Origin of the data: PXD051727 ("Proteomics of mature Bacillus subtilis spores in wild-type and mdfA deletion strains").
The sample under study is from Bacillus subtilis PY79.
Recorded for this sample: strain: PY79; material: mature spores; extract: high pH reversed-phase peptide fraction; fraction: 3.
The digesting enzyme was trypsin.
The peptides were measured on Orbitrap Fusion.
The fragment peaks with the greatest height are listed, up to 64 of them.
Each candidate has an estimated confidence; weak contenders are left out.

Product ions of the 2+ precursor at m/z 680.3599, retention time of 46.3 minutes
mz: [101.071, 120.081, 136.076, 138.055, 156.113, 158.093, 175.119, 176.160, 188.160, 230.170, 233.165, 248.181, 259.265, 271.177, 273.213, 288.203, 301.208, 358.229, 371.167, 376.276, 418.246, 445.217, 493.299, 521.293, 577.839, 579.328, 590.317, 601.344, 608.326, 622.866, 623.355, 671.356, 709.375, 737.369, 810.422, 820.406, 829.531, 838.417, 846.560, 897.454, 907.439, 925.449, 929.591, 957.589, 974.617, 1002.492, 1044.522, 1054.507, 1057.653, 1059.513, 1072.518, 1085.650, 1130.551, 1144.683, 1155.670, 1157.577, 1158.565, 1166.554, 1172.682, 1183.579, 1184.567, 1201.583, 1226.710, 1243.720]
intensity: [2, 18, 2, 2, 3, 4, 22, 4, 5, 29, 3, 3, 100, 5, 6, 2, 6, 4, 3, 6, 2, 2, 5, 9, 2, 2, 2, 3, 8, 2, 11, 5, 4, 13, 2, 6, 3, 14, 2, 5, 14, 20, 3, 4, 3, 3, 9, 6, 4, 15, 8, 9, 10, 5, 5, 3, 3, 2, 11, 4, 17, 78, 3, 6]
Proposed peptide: (tmt)-AGYSETSFIR [99%]
Modified residues: a TMT 6/10/11-plex tag on the N-terminus
Formula: C58[13C]4H95N14[15N]O19
Calculated monoisotopic mass: 1358.7033 Da
Precursor error: +1.4 ppm
Bond coverage: 9 of 9
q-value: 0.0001
Protein: Uncharacterized isomerase YfhB (yfhB, O31570)
Position in protein: 43-52
Protein's organism: Bacillus subtilis
Measured neutral mass: 1358.705 Da
Stretches of unproven order: none
Annotation: 175.119 = y1+; 288.203 = y2+; 623.355 = y5+; 1002.492 = y8+; 1059.513 = y9+; 301.208 = b1+; 358.229 = b2+; 521.293 = b3+; 608.326 = b4+; 737.369 = b5+; 838.417 = b6+; 925.449 = b7+; 1072.518 = b8+; 158.093 = y1-NH3+; 271.177 = y2-NH3+; 418.246 = y3-NH3+; 590.317 = b4-H2O+; 820.406 = b6-H2O+; 907.439 = b7-H2O+; 1054.507 = b8-H2O+; 273.213 = a1+; 493.299 = a3+; 709.375 = a5+; 810.422 = a6+; 897.454 = a7+; 1044.522 = a8+; 671.356 = prec-H2O++; 120.081 = imm. F; 136.076 = imm. Y; 230.170 = intact tag